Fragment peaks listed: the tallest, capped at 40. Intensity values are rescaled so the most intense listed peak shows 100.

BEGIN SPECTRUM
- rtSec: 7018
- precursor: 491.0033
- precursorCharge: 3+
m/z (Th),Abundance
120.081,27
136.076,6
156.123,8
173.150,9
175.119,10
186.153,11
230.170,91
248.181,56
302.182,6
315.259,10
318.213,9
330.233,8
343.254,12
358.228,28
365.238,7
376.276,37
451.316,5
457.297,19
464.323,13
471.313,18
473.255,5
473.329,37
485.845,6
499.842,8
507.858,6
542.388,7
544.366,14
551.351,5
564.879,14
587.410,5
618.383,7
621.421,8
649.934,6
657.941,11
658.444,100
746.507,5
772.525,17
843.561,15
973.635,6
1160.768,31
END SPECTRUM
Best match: [TMT6plex]-LNIK[TMT6plex]APK[TMT6plex]
Assignment confidence: 0.35
Also possible: [TMT6plex]-LNLK[TMT6plex]APK[TMT6plex] (confidence 0.30); [TMT6plex]-INIK[TMT6plex]APK[TMT6plex] (confidence 0.30)
Ions assigned under the best match: [(230.170, "intact tag"), (315.259, "a1"), (343.254, "b1"), (376.276, "y1"), (451.316, "y4^2"), (457.297, "b2"), (464.323, "b4^2"), (473.329, "y2"), (499.842, "b5^2"), (507.858, "y5^2"), (542.388, "a3"), (544.366, "y3"), (564.879, "y6^2")]

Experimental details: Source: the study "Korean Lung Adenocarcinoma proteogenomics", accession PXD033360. The material is from Homo sapiens. Sample details: material: lung tissue; clinical group: never-smoker lung adenocarcinoma without EGFR or ALK alteration; extract: tryptic peptides, high-pH reversed-phase fraction, global proteome; fraction: 7. The peptides result from digestion with trypsin. MS/MS on Q Exactive, fragmentation by HCD.